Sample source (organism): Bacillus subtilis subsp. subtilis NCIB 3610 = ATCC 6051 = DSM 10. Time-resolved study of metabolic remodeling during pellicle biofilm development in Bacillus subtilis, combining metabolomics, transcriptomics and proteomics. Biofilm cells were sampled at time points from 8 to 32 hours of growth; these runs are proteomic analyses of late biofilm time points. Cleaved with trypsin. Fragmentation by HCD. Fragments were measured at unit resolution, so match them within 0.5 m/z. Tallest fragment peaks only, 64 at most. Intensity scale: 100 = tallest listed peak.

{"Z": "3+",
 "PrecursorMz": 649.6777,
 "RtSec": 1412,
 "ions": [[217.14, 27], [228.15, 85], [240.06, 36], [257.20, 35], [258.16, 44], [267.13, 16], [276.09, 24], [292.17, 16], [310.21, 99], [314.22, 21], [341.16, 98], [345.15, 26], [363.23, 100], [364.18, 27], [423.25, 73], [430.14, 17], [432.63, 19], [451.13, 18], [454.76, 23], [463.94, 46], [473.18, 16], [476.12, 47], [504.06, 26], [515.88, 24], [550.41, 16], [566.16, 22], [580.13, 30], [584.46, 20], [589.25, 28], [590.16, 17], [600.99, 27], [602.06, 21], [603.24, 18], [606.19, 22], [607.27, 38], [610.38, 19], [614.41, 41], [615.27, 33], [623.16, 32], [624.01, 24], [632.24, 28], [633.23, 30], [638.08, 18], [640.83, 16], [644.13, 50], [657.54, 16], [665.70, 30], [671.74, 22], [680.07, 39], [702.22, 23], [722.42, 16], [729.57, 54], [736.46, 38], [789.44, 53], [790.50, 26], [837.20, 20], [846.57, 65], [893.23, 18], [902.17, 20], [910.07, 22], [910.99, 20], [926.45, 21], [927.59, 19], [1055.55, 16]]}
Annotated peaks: 276.09 y2; 363.23 y3; 476.12 y4; 589.25 y5; 789.44 y7; 926.45 y8; 463.94 y8++; 1055.55 y9; 910.07 y15++; 607.27 y15+++; 257.20 b2; 473.18 b4; 341.16 b8+++; 580.13 b9++; 623.16 b10++; 680.07 b11++; 736.46 b12++; 345.15 y3-H2O; 614.41 b10-H2O++; 364.18 y3 iso1; 790.50 y7 iso1
Leading candidate: KKSEQQYEHSILISEK
Reliability: 0.99
Molecular formula: C85H139N23O29
Theoretical neutral mass: 1946.0109 Da
Precursor error: +0.2 ppm
Protein: Immunity protein YwqK (ywqK, P96723)
Species: Bacillus subtilis
Precursor neutral mass: 1946.011 Da
Order taken from the database: S3-E4, Q5-Y7, E15-K16